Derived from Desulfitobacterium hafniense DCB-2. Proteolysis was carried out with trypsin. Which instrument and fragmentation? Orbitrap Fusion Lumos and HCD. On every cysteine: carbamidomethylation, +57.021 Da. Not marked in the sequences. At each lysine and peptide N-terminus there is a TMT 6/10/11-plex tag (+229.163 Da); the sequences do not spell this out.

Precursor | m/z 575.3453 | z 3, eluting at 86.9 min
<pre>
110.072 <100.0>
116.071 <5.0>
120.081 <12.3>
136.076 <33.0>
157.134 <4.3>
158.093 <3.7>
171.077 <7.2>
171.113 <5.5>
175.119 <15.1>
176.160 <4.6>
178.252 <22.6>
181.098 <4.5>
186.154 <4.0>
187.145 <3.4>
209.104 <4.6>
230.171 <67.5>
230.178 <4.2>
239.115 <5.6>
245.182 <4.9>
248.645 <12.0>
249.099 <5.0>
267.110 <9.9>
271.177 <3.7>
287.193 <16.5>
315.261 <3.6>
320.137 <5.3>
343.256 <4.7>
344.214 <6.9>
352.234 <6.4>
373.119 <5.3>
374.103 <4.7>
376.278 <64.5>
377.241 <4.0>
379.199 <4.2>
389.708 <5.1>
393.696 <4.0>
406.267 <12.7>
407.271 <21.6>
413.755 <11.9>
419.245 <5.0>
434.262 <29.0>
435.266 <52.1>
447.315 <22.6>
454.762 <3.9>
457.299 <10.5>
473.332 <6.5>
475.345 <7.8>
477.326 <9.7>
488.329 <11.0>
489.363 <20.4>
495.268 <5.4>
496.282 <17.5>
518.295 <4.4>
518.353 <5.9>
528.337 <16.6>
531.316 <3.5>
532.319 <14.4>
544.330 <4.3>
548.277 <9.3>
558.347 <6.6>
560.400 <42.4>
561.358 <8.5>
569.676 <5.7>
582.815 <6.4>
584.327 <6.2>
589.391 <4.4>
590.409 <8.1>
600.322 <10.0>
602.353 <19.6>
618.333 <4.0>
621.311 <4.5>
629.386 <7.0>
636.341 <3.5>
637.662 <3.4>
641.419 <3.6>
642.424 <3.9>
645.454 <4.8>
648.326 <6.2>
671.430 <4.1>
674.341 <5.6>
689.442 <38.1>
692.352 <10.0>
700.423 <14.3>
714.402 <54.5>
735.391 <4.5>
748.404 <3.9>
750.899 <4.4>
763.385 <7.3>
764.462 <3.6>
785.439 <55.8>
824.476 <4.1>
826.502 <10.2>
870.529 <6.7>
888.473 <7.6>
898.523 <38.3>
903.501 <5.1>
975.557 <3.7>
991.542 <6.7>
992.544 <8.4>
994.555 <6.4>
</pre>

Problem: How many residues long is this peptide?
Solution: Peptide length = 12 residues.

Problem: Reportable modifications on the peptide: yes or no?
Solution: No reportable modification.

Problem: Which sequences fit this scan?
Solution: NLAADALHEAIK
Estimated confidence: confident, 99%
Close rivals: n/a

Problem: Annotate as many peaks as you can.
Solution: 110.07 imm H; 230.17 cleaved tag; 239.12 internal-HE-CO; 245.18 y2++; 249.10 internal-HE-H2O; 267.11 internal-HE; 344.21 b1; 376.28 y1; 413.76 y5++; 457.30 b2; 489.36 y2; 518.30 b8++; 528.34 b3; 560.40 y3; 582.82 b9++; 618.33 b10++; 671.43 y4-H2O; 689.44 y4; 714.40 b5; 785.44 b6; 826.50 y5; 870.53 a7; 898.52 b7